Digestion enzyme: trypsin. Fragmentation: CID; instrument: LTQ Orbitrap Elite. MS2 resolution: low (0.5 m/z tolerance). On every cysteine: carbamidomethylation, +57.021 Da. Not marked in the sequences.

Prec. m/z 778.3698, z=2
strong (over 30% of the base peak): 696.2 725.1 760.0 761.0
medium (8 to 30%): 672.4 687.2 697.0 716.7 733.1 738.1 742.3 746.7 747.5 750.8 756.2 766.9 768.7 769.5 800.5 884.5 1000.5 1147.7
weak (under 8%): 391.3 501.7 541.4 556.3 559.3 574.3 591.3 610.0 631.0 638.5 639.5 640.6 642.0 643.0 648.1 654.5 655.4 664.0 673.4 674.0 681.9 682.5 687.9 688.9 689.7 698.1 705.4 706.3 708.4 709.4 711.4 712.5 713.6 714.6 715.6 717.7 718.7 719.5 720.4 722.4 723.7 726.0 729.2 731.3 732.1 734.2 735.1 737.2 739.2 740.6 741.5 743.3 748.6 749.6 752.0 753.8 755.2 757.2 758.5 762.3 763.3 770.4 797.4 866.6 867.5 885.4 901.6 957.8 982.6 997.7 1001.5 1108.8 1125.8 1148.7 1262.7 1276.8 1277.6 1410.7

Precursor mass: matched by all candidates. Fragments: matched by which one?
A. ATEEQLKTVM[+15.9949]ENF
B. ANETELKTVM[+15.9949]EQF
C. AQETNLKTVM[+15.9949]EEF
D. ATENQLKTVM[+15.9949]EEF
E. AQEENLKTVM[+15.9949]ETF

Choice A, ATEEQLKTVM[+15.9949]ENF. Matched b and y ion counts: 17 for A, 4 for B, 3 for C, 3 for D and 3 for E.

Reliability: confident, 99%
Marked peaks: 541.4 [b5-H2O], 556.3 [y4], 559.3 [b5], 672.4 [b6], 673.4 [b6 13C], 696.2 [b12++], 756.2 [y6], 757.2 [y6 13C], 769.5 [prec-H2O++], 800.5 [b7], 884.5 [y7], 885.4 [y7 13C], 901.6 [b8], 982.6 [b9-H2O], 997.7 [y8], 1000.5 [b9], 1001.5 [b9 13C], 1147.7 [b10], 1148.7 [b10 13C], 1276.8 [b11], 1277.6 [b11 13C]